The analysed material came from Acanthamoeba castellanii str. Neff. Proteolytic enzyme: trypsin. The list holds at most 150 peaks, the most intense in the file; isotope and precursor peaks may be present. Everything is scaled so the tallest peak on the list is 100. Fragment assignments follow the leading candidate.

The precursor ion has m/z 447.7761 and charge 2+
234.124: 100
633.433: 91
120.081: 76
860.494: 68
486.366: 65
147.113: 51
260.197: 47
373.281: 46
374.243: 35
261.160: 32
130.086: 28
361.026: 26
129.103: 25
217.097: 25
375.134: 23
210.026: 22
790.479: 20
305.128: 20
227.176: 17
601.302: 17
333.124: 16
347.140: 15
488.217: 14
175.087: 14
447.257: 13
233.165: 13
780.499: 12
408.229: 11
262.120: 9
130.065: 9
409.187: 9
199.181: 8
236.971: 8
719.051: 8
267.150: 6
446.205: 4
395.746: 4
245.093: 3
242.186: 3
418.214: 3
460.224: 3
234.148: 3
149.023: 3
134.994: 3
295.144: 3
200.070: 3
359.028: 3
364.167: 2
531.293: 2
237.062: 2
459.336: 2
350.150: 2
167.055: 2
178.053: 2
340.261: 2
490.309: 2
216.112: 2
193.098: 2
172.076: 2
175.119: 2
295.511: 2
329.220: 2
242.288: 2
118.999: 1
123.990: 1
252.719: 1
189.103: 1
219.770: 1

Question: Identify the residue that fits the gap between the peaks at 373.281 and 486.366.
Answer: The difference is 113.085, which corresponds to leucine or isoleucine (L/I), residue mass 113.084.

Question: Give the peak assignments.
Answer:
147.113  y(1)+ +K
260.197  y(2)+ +I
373.281  y(3)+ +L
486.366  y(4)+ +I
633.433  y(5)+ +F
780.499  y(6)+ +F
262.120  b(2)+ +NF
409.187  b(3)+ +F
129.103  y(1)-H2O+
130.086  y(1)-NH3+
242.186  y(2)-H2O+
245.093  b(2)-NH3+
234.124  a(2)+
199.181  int IL-CO
227.176  int IL
233.165  int FI-CO
261.160  int FI
267.150  int FF-CO
295.144  int FF
340.261  int ILI
374.243  int FIL
408.229  int FFI
120.081  F immonium

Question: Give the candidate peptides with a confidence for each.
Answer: NFFILIK (99%)

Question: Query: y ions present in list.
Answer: y1, y2, y3, y4, y5 and y6.

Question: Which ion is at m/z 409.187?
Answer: The ion at m/z 409.187 is b(3)+, corresponding to the first 3 residues (NFF), charge 1+.

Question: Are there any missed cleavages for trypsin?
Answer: None.